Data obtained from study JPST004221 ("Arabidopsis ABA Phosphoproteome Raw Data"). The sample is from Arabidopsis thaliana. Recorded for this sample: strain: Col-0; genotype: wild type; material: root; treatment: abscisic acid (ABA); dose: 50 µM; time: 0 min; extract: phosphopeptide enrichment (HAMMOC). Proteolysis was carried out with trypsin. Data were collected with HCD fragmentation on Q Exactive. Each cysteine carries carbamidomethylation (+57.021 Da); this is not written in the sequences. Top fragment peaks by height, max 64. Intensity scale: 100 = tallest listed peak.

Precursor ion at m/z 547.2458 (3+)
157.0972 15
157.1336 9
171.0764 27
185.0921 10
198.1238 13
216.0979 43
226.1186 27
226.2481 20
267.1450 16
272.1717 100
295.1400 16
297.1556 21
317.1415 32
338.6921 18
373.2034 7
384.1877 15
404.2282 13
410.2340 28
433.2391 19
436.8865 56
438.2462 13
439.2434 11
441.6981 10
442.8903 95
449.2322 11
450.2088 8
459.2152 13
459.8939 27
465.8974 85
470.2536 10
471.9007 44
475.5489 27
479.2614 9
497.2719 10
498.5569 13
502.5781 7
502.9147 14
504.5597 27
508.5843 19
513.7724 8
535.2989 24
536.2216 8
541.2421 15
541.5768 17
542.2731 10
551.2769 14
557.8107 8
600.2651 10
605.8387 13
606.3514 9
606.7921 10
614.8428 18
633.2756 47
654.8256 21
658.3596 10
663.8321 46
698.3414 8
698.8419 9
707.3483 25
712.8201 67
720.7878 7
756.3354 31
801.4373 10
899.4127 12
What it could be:
1. GASPQAIS[Phospho]SKPPS[Phospho]PR (prob. 0.85)
2. GASPQAISS[Phospho]KPPS[Phospho]PR (prob. 0.15)
PTMs: phosphorylation on S8 and phosphorylation on S13 | Chemical formula: C63H108N20O27P2 | Theoretical neutral mass: 1638.7168 Da | Precursor error: -0.8 ppm | Intensity explained: 43% | Bonds covered: 6 of 14
Marked peaks under the best match: 216.0979 b3; 272.1717 y2; 295.1400 b4-H2O; 297.1556 internal PQA; 317.1415 y5 2+; 384.1877 internal ASPQ; 438.2462 y4-H3PO4; 459.2152 y8-H3PO4 2+; 475.5489 y12 3+; 504.5597 y13 3+; 535.2989 y5-H3PO4; 536.2216 y4; 541.2421 precursor-H2O 3+; 541.5768 precursor-H2O 3+ iso1; 551.2769 y10-H3PO4 2+; 600.2651 y10 2+; 633.2756 y5; 663.8321 y12-H3PO4 2+; 707.3483 y13-H3PO4 2+; 712.8201 y12 2+; 756.3354 y13 2+